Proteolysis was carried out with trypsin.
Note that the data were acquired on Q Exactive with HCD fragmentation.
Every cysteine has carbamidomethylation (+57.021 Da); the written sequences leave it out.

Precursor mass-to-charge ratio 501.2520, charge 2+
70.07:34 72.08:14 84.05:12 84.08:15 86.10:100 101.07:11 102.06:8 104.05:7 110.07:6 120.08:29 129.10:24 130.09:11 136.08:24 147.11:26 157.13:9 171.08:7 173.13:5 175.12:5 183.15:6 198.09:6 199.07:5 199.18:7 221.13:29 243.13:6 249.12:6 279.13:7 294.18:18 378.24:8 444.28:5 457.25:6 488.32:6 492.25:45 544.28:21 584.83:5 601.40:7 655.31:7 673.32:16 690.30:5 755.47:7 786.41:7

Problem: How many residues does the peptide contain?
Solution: Peptide length = 8 residues.

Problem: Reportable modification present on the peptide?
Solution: Negative.

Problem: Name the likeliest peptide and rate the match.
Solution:
1. QSLESYFK (99%)

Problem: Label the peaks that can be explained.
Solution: y1 (147.11), y2 (294.18), y3 (457.25), y4 (544.28), y5 (673.32), y6 (786.41), y1-H2O (129.10), y1-NH3 (130.09), y5-H2O (655.31), b2-H2O (198.09), b2-NH3 (199.07), b6-H2O (690.30), a1 (101.07), parent-H2O^2 (492.25), int(LE) (243.13), Imm-E-H2O (84.05), Imm-K-NH3 (84.08), Imm-L/I (86.10), Imm-E (102.06), Imm-F (120.08), Imm-Y (136.08)